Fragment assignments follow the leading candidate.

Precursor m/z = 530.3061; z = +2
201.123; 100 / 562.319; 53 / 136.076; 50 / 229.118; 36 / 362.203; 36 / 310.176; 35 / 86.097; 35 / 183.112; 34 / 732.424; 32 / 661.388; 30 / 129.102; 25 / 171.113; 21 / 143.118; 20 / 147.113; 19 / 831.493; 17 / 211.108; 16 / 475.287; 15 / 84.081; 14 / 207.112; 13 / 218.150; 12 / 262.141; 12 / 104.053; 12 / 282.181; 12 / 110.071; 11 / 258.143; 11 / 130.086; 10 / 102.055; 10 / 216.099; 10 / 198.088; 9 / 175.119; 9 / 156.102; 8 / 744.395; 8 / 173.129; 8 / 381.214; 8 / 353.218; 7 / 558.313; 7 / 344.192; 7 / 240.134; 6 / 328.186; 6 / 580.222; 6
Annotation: y1 +K at 147.11; y2 +A at 218.15; y4 +GS at 362.20; y5 +I at 475.29; y6 +S at 562.32; y7 +V at 661.39; y8 +A at 732.42; y9 +V at 831.49; b2 +EV at 229.12; b3 +V at 328.19; y1-H2O at 129.10; y1-NH3 at 130.09; y4-H2O at 344.19; b2-H2O at 211.11; b3-H2O at 310.18; b4-H2O at 381.21; a1 at 102.06; a2 at 201.12; int(VA-CO) at 143.12; int(VA) at 171.11; int(GSA-H2O) at 198.09; int(GSA) at 216.10; int(AVS-H2O) at 240.13; int(AVS) at 258.14; imm. K-NH3 at 84.08; imm. L/I at 86.10
Rank 1: EVVAVSIGSAK
Posterior probability: 99%
Elemental formula: C46H82N12O16
Monoisotopic mass: 1058.5972 Da
Share of listed intensity explained: 75%
Order taken from the database: E1-V2, G8-S9

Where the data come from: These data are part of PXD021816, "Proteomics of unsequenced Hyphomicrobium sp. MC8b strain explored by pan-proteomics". The sample is from Hyphomicrobium sp. MC8b. Experimental condition: strain: MC8b; material: cells; medium: mineral minimal medium; time: exponential phase; genome: PRJEB40967. Proteins were proteolysed with trypsin. Spectra were acquired on Q Exactive HF.